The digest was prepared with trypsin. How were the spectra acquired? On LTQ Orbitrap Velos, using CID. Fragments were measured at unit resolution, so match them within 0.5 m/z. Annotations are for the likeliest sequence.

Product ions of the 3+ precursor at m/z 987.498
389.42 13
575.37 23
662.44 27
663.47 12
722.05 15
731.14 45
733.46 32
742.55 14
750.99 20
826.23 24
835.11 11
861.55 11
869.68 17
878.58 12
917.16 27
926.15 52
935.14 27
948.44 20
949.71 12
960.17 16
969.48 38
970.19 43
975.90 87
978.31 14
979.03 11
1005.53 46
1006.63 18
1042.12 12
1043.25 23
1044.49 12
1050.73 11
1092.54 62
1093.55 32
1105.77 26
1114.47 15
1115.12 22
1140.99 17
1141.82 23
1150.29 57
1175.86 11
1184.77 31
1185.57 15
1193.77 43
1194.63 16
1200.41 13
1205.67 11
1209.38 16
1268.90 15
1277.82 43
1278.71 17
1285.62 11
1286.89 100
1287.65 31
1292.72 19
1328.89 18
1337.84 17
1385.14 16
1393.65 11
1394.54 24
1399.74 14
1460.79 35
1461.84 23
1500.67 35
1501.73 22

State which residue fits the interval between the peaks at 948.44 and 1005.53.
Delta = 57.09; match: glycine (G) (residue mass 57.02).

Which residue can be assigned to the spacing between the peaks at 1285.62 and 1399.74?
Subtraction gives 114.12, which matches the residue mass of asparagine (N) (114.04).

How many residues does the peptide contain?
It contains 28 residues.

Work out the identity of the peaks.
y3 = 389.42 | y4 = 575.37 | y5 = 662.44 | y6 = 733.46 | y7 = 861.55 | y8 = 948.44 | y9 = 1005.53 | y10 = 1092.54 | y11 = 1205.67 | y12 = 1292.72 | y14 = 1460.79 | y14++ = 731.14 | y20++ = 1043.25 | y23++ = 1209.38 | b12 = 1285.62 | b13 = 1399.74 | b14 = 1500.67 | b14++ = 750.99 | b16++ = 835.11 | b17++ = 878.58 | b18++ = 935.14 | b21++ = 1050.73 | b22++ = 1114.47 | b23++ = 1150.29 | b24++ = 1193.77 | b25++ = 1286.89 | b27++ = 1393.65 | y14-H2O++ = 722.05 | b17-H2O++ = 869.68 | b18-H2O++ = 926.15 | b19-H2O++ = 969.48 | b22-H2O++ = 1105.77 | b24-H2O++ = 1184.77 | b25-H2O++ = 1277.82 | y5 isotope = 663.47 | y9 isotope = 1006.63 | y10 isotope = 1093.55 | y14 isotope = 1461.84 | b14 isotope = 1501.73

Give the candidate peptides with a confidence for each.
1. TAEELGM(ox)QPAKINTPASLSGSQASWTLR, 99%

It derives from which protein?
Flagellar filament 41 kDa core protein (fla, P11089), residues 147 to 174.